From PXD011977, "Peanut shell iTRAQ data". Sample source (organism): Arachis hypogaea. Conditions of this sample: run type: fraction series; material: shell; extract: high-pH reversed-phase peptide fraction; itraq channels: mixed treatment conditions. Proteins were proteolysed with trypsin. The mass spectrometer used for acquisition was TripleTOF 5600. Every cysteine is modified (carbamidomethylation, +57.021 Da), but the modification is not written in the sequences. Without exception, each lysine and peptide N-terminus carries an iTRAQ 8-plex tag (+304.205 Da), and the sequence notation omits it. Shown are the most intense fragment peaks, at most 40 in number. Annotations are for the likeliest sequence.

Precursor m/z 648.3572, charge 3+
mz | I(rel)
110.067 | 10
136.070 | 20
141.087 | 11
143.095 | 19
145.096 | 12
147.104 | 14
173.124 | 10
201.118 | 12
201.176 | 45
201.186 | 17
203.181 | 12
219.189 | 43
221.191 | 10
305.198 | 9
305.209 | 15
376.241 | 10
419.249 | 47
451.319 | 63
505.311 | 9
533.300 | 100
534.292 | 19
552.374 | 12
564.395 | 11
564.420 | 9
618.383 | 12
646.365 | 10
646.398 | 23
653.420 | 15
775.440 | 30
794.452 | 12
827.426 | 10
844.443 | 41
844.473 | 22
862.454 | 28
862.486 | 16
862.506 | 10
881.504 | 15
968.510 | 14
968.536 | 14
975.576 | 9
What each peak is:
- 451.319: y1 +K
- 564.395: y2 +L
- 794.452: y4 +DD
- 881.504: y5 +S
- 968.510: y6 +S
- 419.249: b1 +N
- 533.300: b2 +N
- 775.440: b4 +LE
- 862.454: b5 +S
- 844.443: b5-H2O
- 505.311: a2
- 618.383: a3
- 305.209: whole tag
First choice: NNLESISSDDLK
Match confidence: very high
Modified residues: only the fixed ones
Calculated mass: 1942.0469 Da
Precursor mass error: +1.5 ppm
Bonds covered: 9 of 11
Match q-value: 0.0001
Protein: Histidine--tRNA ligase, cytoplasmic (Ahy_A04g021479, A0A445DKF6)
Position in protein: 271-282
Neutral mass: 1942.050 Da
Residues the ladder does not order: L3-E4